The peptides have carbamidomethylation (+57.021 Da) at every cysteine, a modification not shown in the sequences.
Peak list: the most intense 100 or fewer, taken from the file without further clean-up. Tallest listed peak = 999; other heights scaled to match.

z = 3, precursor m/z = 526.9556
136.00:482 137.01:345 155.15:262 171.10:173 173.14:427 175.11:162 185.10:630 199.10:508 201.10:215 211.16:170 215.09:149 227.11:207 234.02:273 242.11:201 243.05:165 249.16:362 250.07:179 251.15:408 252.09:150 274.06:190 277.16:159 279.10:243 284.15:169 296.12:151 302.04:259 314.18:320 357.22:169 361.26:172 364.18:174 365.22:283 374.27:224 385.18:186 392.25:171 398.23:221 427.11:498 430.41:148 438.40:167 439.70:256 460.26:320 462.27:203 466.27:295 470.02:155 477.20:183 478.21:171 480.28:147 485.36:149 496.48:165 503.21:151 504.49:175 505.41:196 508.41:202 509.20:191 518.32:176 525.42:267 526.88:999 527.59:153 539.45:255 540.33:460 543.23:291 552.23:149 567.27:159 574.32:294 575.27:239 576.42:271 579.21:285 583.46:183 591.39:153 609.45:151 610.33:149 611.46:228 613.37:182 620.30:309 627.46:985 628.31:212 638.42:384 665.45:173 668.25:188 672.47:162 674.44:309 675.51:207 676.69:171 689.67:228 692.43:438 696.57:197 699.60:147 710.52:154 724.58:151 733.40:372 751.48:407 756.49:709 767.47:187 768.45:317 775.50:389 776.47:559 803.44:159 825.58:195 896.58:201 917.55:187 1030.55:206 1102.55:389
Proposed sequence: IILHNTMESLLER[Label:13C(6)15N(4)] (confident, 99%)
Modified residues: a heavy SILAC label on R13
Formula: C62[13C]6H117N15[15N]4O21S
Mass error: -1.6 ppm
Explained intensity: 26%
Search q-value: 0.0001
Protein's organism: Homo sapiens
Observed mass: 1577.845 Da
Stretches of unproven order: none
Fragment matches: 627.46 -> y5, 756.49 -> y6, 185.10 -> y1, 199.10 -> a2, 427.11 -> y3, 540.33 -> y4, 692.43 -> b6, 1102.55 -> y9, 733.40 -> y12^2+, 314.18 -> y2, 620.30 -> y10^2+, 574.32 -> b5-NH3, 628.31 -> y5 13C, 227.11 -> b2, 591.39 -> b5, 296.12 -> y2-H2O or b5^2+, 552.23 -> y9^2+

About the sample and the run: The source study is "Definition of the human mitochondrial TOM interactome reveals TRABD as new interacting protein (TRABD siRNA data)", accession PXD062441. This one is from Homo sapiens. Recorded for this sample: strain: HEK293 Flp-In T-REx; material: whole cell lysate; medium: SILAC DMEM high glucose with 10% dialyzed FBS; time: 72 h after siRNA transfection; silac mix: TRABD siRNA versus non-targeting siRNA. Digestion was done with trypsin. Instrument: Orbitrap Ascend; fragmentation: HCD. Fragments were measured at unit resolution, so match them within 0.5 m/z.